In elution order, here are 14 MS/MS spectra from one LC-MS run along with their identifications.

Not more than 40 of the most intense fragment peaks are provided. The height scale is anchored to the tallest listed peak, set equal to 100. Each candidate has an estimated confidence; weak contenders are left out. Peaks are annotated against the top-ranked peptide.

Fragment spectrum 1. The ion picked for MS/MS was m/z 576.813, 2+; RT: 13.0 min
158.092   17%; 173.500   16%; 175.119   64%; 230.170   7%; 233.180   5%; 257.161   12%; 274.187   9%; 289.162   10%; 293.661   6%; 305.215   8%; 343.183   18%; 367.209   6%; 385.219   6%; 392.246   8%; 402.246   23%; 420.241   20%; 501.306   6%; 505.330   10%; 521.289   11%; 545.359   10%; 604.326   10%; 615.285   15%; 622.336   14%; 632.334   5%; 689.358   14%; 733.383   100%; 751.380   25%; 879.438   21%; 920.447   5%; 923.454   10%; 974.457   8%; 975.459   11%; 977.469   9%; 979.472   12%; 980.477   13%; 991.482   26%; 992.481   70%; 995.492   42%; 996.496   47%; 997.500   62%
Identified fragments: y1 at 175.119 | y2 at 274.187 | y3 at 402.246 | y5 at 632.334 | y6 at 733.383 | b1 at 420.241 | b2 at 521.289 | b3 at 622.336 | b4 at 751.380 | b5 at 879.438 | y1-NH3 at 158.092 | y2-NH3 at 257.161 | y3-NH3 at 385.219 | b3-H2O at 604.326 | a1 at 392.246 | intact tag at 305.215
Top candidate: [TMTpro]-DTTEQVR
Confidence in the match: almost certain

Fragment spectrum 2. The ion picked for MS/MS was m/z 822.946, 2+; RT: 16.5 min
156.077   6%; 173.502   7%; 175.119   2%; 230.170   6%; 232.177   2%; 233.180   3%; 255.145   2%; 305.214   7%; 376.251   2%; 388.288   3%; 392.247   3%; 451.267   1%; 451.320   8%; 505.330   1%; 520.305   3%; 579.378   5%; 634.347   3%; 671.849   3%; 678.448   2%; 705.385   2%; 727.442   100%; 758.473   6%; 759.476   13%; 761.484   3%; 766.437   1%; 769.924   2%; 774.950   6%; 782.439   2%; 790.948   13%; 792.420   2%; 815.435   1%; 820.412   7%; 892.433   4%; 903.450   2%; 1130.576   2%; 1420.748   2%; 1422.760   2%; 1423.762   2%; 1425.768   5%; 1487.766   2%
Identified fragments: y1 at 451.320 | y2 at 579.378 | y3 at 678.448 | b1 at 392.247 | b2 at 520.305 | b3 at 634.347 | b4 at 705.385 | b5 at 820.412 | y4-CH4SO at 761.484 | b6-CH4SO at 903.450 | b8-CH4SO at 1130.576 | a5 at 792.420 | prec-CH4SO²⁺ at 790.948 | intact tag at 305.214
Top candidate: [TMTpro]-SQNADM[Oxidation]VQK[TMTpro]
Confidence in the match: highly likely

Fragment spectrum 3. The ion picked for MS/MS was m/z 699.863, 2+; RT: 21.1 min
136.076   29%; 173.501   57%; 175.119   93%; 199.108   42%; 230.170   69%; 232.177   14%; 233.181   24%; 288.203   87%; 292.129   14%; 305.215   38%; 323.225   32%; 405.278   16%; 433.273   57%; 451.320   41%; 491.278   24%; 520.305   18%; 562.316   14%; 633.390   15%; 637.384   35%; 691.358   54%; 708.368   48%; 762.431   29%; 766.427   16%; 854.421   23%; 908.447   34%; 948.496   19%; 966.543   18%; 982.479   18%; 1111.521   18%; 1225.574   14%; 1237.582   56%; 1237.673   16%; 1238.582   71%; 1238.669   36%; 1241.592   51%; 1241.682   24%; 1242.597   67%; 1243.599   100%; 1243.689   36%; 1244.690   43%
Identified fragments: y1 at 175.119 | y2 at 288.203 | y5 at 708.368 | y7 at 908.447 | b2 at 491.278 | b3 at 562.316 | b4 at 691.358 | b5 at 854.421 | b6 at 982.479 | b7 at 1111.521 | Imm-Y at 136.076 | intact tag at 305.215
Top candidate: [TMTpro]-GEAEYQEIR
Confidence in the match: almost certain

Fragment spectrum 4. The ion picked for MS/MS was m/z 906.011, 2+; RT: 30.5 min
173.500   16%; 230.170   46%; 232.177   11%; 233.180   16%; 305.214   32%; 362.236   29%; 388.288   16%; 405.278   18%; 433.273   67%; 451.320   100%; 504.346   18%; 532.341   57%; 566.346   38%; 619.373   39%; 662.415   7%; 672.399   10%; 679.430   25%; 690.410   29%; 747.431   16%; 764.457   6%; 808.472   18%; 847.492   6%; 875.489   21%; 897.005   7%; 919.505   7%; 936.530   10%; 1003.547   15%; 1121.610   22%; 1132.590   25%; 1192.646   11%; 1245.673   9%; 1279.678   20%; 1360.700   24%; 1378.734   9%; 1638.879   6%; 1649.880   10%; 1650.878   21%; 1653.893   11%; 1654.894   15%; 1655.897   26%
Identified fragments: y1 at 451.320 | y2 at 566.346 | y3 at 679.430 | y4 at 808.472 | y5 at 936.530 | y7 at 1121.610 | y8 at 1192.646 | y9 at 1279.678 | b1 at 362.236 | b2 at 433.273 | b3 at 532.341 | b4 at 619.373 | b5 at 690.410 | b6 at 747.431 | b7 at 875.489 | b8 at 1003.547 | b9 at 1132.590 | b10 at 1245.673 | b11 at 1360.700 | y5-NH3 at 919.505 | b5-H2O at 672.399 | a2 at 405.278 | a3 at 504.346 | a5 at 662.415 | a7 at 847.492 | prec-H2O²⁺ at 897.005 | intact tag at 305.214
Top candidate: [TMTpro]-GAVSAGQQELDK[TMTpro]
Confidence in the match: almost certain

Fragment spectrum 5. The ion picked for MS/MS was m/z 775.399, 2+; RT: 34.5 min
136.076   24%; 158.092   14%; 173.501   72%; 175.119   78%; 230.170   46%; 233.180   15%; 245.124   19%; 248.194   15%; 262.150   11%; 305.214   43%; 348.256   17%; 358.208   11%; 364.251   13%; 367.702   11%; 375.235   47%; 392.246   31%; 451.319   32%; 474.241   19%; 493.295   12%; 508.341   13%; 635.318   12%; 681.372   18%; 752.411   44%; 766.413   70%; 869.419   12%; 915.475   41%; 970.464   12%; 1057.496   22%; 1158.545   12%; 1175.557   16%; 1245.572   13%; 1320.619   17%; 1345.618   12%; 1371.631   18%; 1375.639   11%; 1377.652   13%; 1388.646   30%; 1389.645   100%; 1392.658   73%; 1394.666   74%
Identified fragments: y1 at 175.119 | y2 at 262.150 | y3 at 375.235 | y5 at 635.318 | y7 at 869.419 | y8 at 970.464 | y9 at 1057.496 | y10 at 1158.545 | b1 at 392.246 | b2 at 493.295 | b4 at 681.372 | b5 at 752.411 | b6 at 915.475 | b8 at 1175.557 | y1-NH3 at 158.092 | y2-NH3 at 245.124 | y3-NH3 at 358.208 | a1 at 364.251 | Imm-Y at 136.076 | intact tag at 305.214
Top candidate: [TMTpro]-STSTAYMELSR
Confidence in the match: almost certain

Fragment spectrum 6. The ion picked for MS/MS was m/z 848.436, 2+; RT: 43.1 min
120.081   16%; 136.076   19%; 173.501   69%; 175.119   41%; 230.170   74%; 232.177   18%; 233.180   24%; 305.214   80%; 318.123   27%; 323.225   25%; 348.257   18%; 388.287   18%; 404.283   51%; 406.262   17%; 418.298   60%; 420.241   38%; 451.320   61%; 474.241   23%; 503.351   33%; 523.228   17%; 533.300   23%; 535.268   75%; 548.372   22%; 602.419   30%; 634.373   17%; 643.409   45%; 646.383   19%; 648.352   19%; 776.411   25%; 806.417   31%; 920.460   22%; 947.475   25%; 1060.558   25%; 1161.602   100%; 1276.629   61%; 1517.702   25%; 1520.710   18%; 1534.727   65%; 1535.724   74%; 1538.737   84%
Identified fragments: y1 at 175.119 | y4 at 523.228 | y7 at 806.417 | y8 at 920.460 | y10 at 1161.602 | y11 at 1276.629 | b1 at 420.241 | b2 at 535.268 | b3 at 648.352 | b4 at 776.411 | b6 at 947.475 | b7 at 1060.558 | y2-NH3 at 318.123 | intact tag at 305.214
Top candidate: [TMTpro]-DDLQNGLLSTC[Carbamidomethyl]R
Confidence in the match: almost certain

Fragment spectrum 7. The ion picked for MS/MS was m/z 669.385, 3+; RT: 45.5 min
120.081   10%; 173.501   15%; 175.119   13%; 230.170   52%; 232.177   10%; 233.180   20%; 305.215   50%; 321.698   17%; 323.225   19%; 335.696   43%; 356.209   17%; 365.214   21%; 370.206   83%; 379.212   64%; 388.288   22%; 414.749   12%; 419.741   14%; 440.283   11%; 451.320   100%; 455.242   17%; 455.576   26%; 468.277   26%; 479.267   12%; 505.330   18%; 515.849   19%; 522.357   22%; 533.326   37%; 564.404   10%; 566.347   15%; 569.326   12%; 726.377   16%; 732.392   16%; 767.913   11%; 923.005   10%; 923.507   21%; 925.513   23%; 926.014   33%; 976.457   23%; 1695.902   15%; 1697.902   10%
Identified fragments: y1 at 451.320 | y3²⁺ at 515.849 | b1 at 468.277 | b2 at 569.326 | b3 at 732.392 | b5 at 976.457 | a1 at 440.283 | Imm-F at 120.081 | intact tag at 305.215
Top candidate: [TMTpro]-YTYEDFK[TMTpro]K[TMTpro]
Confidence in the match: almost certain

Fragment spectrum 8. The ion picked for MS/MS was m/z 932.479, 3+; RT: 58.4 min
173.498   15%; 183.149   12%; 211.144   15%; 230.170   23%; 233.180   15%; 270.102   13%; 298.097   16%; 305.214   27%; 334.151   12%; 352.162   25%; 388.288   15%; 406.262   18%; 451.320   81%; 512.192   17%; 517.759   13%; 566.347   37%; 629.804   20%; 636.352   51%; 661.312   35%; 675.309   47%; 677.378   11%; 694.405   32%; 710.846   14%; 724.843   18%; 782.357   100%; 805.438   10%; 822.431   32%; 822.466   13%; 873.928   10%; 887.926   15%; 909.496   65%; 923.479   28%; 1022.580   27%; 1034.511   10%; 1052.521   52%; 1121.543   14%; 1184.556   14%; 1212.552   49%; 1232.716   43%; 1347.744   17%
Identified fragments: y1 at 451.320 | y2 at 566.347 | y3 at 694.405 | y4 at 822.466 | y5 at 909.496 | y6 at 1022.580 | y8 at 1232.716 | y9 at 1347.744 | b1 at 406.262 | b3 at 636.352 | b4 at 822.431 | b5 at 923.479 | b6 at 1052.521 | b7 at 1212.552 | b8²⁺ at 675.309 | b9²⁺ at 724.843 | b10²⁺ at 782.357 | y3-NH3 at 677.378 | y4-NH3 at 805.438 | b6-H2O at 1034.511 | a7 at 1184.556 | int PL-CO at 183.149 | int PL at 211.144 | int C[Carbamidomethyl]H-CO at 270.102 | int C[Carbamidomethyl]H at 298.097 | int HVD at 352.162 | int C[Carbamidomethyl]HVD at 512.192 | intact tag at 305.214
Top candidate: [TMTpro]-TTEWTEC[Carbamidomethyl]HVDPLLSQQDK[TMTpro]
Confidence in the match: almost certain

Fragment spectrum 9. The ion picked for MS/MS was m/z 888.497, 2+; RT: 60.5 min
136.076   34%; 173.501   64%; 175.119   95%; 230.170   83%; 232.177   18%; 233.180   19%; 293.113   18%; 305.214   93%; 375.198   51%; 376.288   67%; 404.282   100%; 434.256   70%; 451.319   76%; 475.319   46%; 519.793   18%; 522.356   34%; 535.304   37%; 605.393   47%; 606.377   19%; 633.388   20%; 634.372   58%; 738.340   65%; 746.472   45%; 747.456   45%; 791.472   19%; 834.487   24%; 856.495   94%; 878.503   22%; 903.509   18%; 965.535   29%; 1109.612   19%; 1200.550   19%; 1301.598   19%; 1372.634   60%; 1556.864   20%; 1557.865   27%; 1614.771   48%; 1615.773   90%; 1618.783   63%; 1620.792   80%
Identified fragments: y1 at 451.319 | y2 at 522.356 | b1 at 434.256 | b2 at 535.304 | b3 at 634.372 | b4 at 747.456 | b5 at 834.487 | y3-CH4SO at 605.393 | y4-CH4SO at 791.472 | y5-CH4SO at 878.503 | y6-CH4SO at 965.535 | b6-H2O at 903.509 | a3 at 606.377 | prec-CH4SO²⁺ at 856.495 | intact tag at 305.214
Top candidate: [TMTpro]-ETVLSSWM[Oxidation]AK[TMTpro]
Confidence in the match: almost certain
Likely also present: [TMTpro]-VATGLYEAYEAER [z=2] - y1 at 175.119 | y3 at 375.198 | b2 at 475.319 | b4 at 633.388 | y6 at 738.340 | b5 at 746.472 | b8 at 1109.612 | y10 at 1200.550 | y11 at 1301.598 | y12 at 1372.634

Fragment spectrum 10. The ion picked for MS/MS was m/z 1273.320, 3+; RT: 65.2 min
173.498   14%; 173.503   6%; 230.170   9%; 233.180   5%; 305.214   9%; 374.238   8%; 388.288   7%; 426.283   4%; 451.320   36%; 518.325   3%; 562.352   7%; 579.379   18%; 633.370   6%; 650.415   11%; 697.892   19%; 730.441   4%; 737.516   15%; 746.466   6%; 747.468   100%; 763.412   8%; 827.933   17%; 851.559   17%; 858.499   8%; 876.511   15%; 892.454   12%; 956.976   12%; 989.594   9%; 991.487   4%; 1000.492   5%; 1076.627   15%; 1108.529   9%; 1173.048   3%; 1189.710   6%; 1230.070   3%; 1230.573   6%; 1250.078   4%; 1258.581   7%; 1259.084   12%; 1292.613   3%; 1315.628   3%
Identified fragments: y1 at 451.320 | y2 at 579.379 | y3 at 650.415 | y4 at 747.468 | y4²⁺ at 374.238 | y5 at 876.511 | y6 at 989.594 | y7 at 1076.627 | y8 at 1189.710 | b1 at 737.516 | b2 at 851.559 | b2²⁺ at 426.283 | b4²⁺ at 518.325 | b6²⁺ at 633.370 | b7²⁺ at 697.892 | b8²⁺ at 763.412 | b9²⁺ at 827.933 | b10²⁺ at 892.454 | b11²⁺ at 956.976 | b12²⁺ at 1000.492 | b14²⁺ at 1108.529 | b15²⁺ at 1173.048 | b16²⁺ at 1230.070 | b17²⁺ at 1258.581 | y2-NH3 at 562.352 | y4-NH3 at 730.441 | y5-H2O at 858.499 | b12-H2O²⁺ at 991.487 | b17-NH3²⁺ at 1250.078 | intact tag at 305.214 | b16²⁺ M+1 at 1230.573 | b17²⁺ M+1 at 1259.084
Top candidate: [TMTpro]-K[TMTpro]NPSTEEMEEESTDENGLLSLEPAQK[TMTpro]
Confidence in the match: almost certain

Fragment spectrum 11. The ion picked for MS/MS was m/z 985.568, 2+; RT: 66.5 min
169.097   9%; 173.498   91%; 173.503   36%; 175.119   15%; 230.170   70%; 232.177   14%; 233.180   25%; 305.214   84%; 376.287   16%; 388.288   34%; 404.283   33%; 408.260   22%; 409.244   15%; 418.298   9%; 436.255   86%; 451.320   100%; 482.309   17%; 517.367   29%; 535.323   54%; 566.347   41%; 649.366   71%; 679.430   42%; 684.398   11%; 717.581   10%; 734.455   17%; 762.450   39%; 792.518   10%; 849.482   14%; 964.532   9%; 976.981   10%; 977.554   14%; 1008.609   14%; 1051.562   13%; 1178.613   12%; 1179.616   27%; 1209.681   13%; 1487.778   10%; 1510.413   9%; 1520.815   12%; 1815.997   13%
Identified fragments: y1 at 451.320 | y2 at 566.347 | y3 at 679.430 | y4 at 792.518 | b1 at 436.255 | b2 at 535.323 | b3 at 649.366 | b4 at 762.450 | b5 at 849.482 | b8 at 1178.613 | a1 at 408.260 | a4 at 734.455 | intact tag at 305.214
Top candidate: [TMTpro]-MVNISNSQILDK[TMTpro]
Confidence in the match: almost certain

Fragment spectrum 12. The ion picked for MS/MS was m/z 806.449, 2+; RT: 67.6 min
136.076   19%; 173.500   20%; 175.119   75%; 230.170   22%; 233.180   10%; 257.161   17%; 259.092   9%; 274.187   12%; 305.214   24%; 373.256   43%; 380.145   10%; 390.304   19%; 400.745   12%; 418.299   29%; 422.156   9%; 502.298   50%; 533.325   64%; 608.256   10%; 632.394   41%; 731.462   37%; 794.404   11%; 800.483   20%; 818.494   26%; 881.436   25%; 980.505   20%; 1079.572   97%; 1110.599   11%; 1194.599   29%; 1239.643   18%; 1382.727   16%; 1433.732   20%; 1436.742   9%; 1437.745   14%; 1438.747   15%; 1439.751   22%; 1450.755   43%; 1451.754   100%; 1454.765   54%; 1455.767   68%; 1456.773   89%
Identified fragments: y1 at 175.119 | y2 at 274.187 | y3 at 373.256 | y4 at 502.298 | y6 at 794.404 | y7 at 881.436 | y8 at 980.505 | y9 at 1079.572 | y10 at 1194.599 | b1 at 418.299 | b2 at 533.325 | b3 at 632.394 | b4 at 731.462 | b5 at 818.494 | b7 at 1110.599 | b8 at 1239.643 | y2-NH3 at 257.161 | b5-H2O at 800.483 | a1 at 390.304 | int EE at 259.092 | int SYE at 380.145 | int YEE at 422.156 | Imm-Y at 136.076 | intact tag at 305.214
Top candidate: [TMTpro]-LDVVSYEEVVR
Confidence in the match: almost certain

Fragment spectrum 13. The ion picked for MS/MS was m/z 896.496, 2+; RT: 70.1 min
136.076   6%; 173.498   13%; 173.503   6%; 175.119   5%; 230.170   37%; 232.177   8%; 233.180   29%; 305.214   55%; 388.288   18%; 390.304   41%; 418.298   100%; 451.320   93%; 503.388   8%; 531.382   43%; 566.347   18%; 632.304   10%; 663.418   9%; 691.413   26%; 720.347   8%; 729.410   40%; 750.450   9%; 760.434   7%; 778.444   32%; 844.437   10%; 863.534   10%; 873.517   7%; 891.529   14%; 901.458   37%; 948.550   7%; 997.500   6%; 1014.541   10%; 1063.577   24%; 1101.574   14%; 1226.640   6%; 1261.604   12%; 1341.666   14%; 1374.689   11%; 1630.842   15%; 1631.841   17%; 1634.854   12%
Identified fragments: y1 at 451.320 | y2 at 566.347 | y3 at 729.410 | y4 at 844.437 | y5 at 901.458 | y6 at 1014.541 | y7 at 1101.574 | y8 at 1261.604 | y9 at 1374.689 | b1 at 418.298 | b2 at 531.382 | b3 at 691.413 | b4 at 778.444 | b5 at 891.529 | b6 at 948.550 | b7 at 1063.577 | b8 at 1226.640 | b9 at 1341.666 | b4-H2O at 760.434 | b5-H2O at 873.517 | a1 at 390.304 | a2 at 503.388 | a3 at 663.418 | a4 at 750.450 | a5 at 863.534 | Imm-Y at 136.076 | intact tag at 305.214
Top candidate: [TMTpro]-LLC[Carbamidomethyl]SIGDYDK[TMTpro]
Confidence in the match: almost certain

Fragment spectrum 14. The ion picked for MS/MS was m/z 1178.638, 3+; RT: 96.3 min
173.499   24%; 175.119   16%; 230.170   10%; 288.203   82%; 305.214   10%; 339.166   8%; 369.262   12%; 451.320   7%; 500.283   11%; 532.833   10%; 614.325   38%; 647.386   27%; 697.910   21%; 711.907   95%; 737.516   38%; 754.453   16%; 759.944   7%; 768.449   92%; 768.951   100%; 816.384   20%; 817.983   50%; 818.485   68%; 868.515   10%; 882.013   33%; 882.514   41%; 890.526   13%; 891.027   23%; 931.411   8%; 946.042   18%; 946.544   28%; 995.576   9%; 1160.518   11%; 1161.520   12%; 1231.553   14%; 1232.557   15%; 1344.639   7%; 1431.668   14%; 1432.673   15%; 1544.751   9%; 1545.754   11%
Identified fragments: y1 at 175.119 | y2 at 288.203 | y4 at 500.283 | y5 at 614.325 | y7 at 816.384 | y8 at 931.411 | y10 at 1160.518 | y11 at 1231.553 | y12 at 1344.639 | y13 at 1431.668 | y14 at 1544.751 | b1 at 737.516 | b1²⁺ at 369.262 | b4²⁺ at 532.833 | b6²⁺ at 647.386 | b7²⁺ at 711.907 | b8²⁺ at 768.449 | b9²⁺ at 817.983 | b10²⁺ at 882.013 | b11²⁺ at 946.042 | b12²⁺ at 995.576 | intact tag at 305.214 | b8²⁺ M+1 at 768.951 | b9²⁺ M+1 at 818.485 | b10²⁺ M+1 at 882.514 | b11²⁺ M+1 at 946.544 | y10 M+1 at 1161.520 | y11 M+1 at 1232.557 | y13 M+1 at 1432.673 | y14 M+1 at 1545.754
Top candidate: [TMTpro]-K[TMTpro]PTETQELVQQVLSLATQDSDNPDLR
Confidence in the match: almost certain

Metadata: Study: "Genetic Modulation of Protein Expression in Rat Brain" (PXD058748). The sample was prepared from Rattus norvegicus. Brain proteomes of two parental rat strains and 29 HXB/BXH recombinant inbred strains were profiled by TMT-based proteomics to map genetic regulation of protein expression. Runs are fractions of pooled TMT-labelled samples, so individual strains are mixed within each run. Recorded for this sample: material: whole brain. Protease used: trypsin. Run on Orbitrap Fusion, fragmented with HCD.